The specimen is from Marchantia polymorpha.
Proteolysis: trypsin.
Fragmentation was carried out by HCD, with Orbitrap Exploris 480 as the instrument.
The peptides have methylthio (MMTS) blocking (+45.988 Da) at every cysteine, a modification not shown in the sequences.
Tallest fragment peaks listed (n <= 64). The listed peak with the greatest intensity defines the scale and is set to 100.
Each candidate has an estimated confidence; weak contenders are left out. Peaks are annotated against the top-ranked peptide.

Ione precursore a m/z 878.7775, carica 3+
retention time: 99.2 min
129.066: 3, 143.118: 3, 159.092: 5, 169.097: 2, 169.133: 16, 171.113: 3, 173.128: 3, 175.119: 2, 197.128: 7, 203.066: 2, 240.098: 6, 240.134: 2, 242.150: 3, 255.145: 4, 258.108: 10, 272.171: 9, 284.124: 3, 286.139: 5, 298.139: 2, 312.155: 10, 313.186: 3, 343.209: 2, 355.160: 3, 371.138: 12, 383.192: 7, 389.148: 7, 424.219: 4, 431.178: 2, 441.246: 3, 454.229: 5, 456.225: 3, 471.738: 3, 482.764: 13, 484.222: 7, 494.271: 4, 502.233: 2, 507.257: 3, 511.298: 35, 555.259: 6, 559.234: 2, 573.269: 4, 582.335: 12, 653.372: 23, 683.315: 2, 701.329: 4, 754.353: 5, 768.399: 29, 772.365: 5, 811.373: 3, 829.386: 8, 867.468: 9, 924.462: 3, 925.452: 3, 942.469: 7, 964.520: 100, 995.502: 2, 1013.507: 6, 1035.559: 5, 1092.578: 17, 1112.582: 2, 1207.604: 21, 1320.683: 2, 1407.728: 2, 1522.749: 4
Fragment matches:
m/z 175.119: y(1)
m/z 272.171: y(2)
m/z 343.209: y(3)
m/z 511.298: y(5)
m/z 582.335: y(6)
m/z 653.372: y(7)
m/z 768.399: y(8)
m/z 867.468: y(9)
m/z 964.520: y(10)
m/z 482.764: y(10)++
m/z 1035.559: y(11)
m/z 1092.578: y(12)
m/z 1207.604: y(13)
m/z 1320.683: y(14)
m/z 1407.728: y(15)
m/z 1522.749: y(16)
m/z 258.108: b(2)
m/z 389.148: b(3)
m/z 502.233: b(4)
m/z 573.269: b(5)
m/z 701.329: b(6)
m/z 772.365: b(7)
m/z 829.386: b(8)
m/z 942.469: b(9)
m/z 1013.507: b(10)
m/z 1112.582: b(11)
m/z 255.145: y(2)-NH3
m/z 494.271: y(5)-NH3
m/z 240.098: b(2)-H2O
m/z 371.138: b(3)-H2O
m/z 484.222: b(4)-H2O
m/z 555.259: b(5)-H2O
m/z 683.315: b(6)-H2O
m/z 754.353: b(7)-H2O
m/z 811.373: b(8)-H2O
m/z 924.462: b(9)-H2O
m/z 925.452: b(9)-NH3
m/z 995.502: b(10)-H2O
m/z 129.066: int AG
m/z 143.118: int GI-CO
m/z 169.097: int AP
m/z 169.133: int PV-CO
m/z 171.113: int GI
m/z 197.128: int PV
m/z 203.066: int DS
m/z 240.134: int AAP
m/z 242.150: int AGI
m/z 286.139: int AVD
m/z 312.155: int PVD
m/z 313.186: int LAQ
m/z 355.160: int DAAP
m/z 383.192: int APVD
m/z 431.178: int DSID
m/z 454.229: int PVDAA
Matches:
#1 EQMLAQAGIAVDSIDGAPVDAAPAAPR [0.99]
Mods: none
Elemental formula: C112H184N32O39S
Monoisotopic mass: 2633.3119 Da
Precursor error: -0.5 ppm
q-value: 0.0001
Order not shown by the fragments: E1-Q2, P23-A24